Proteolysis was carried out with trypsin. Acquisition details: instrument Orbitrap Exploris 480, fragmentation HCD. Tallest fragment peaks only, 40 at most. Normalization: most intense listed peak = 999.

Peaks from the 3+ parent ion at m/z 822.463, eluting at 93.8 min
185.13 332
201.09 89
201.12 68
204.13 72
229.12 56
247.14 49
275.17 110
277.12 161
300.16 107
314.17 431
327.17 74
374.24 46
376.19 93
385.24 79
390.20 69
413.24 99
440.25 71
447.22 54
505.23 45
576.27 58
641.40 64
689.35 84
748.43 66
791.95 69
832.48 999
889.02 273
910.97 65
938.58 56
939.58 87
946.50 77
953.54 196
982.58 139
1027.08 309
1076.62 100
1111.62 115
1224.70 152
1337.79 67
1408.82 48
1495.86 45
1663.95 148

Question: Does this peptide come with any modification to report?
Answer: None.

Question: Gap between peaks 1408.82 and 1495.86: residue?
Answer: Delta = 87.04; match: serine (S) (residue mass 87.03).

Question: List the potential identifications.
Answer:
1) IAEVFELPASAILEGQRPVAVAGK (prob. 0.99)

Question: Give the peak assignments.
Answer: 185.13 [b2]; 201.09 [internal-AE]; 201.12 [internal-EV-CO]; 204.13 [y2]; 229.12 [internal-EV]; 247.14 [internal-VF]; 275.17 [y3]; 277.12 [internal-FE]; 300.16 [internal-AEV]; 314.17 [b3]; 327.17 [internal-PASA]; 374.24 [y4]; 376.19 [internal-EVF]; 385.24 [a4]; 390.20 [internal-FEL]; 413.24 [b4]; 440.25 [internal-PASAI]; 447.22 [internal-AEVF]; 505.23 [internal-EVFE]; 641.40 [y7]; 689.35 [b6]; 748.43 [y15²⁺]; 832.48 [y17²⁺]; 889.02 [y18²⁺]; 953.54 [y19²⁺]; 982.58 [y10]; 1027.08 [y20²⁺]; 1076.62 [y21²⁺]; 1111.62 [y11]; 1224.70 [y12]; 1337.79 [y13]; 1408.82 [y14]; 1495.86 [y15]; 1663.95 [y17]

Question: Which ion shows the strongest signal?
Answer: The m/z 832.48 peak is y17²⁺, meaning the last 17 residues (PASAILEGQRPVAVAGK), charge 2+.

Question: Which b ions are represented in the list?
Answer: b2, b3, b4 and b6.

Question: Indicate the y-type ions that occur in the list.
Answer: y2, y3, y4, y7, y10, y11, y12, y13, y14, y15, y17, y18, y19, y20 and y21.

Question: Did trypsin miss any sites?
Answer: Zero.